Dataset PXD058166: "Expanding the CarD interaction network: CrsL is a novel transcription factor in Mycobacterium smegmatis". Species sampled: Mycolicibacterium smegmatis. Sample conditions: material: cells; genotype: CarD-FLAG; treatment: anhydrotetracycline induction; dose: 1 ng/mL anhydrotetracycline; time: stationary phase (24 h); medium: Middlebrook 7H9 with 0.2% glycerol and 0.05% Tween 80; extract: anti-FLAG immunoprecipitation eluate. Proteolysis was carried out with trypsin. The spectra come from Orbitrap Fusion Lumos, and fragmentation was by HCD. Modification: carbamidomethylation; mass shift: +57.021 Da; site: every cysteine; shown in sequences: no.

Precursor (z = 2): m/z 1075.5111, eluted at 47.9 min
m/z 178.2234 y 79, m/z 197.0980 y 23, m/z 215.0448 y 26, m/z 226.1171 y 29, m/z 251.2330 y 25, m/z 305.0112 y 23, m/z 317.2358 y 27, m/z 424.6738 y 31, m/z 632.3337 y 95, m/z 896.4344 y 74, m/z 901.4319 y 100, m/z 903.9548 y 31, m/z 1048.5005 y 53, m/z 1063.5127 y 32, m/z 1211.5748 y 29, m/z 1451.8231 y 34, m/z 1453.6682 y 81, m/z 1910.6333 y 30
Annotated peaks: 226.1171 (b3-H2O), 632.3337 (y6), 896.4344 (y18++), 901.4319 (y9), 1048.5005 (y10), 1211.5748 (y11), 1453.6682 (y14)
Putative IDs: {"AATDPGALGGQYFGPDGIGETR": "90%"}
Formula: C93H140N26O33; Theoretical neutral mass: 2149.0076 Da; Error: +0.0 ppm; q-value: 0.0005; Source protein: Short-chain dehydrogenase/reductase SDR (MSMEI_0857, I7FX58); Protein positions: 242-263; Organism: Mycolicibacterium smegmatis; Neutral mass: 2149.008 Da; Order not shown by the fragments: A1-D4, P5-L8, G9-Q11, G14-D16, G17-R22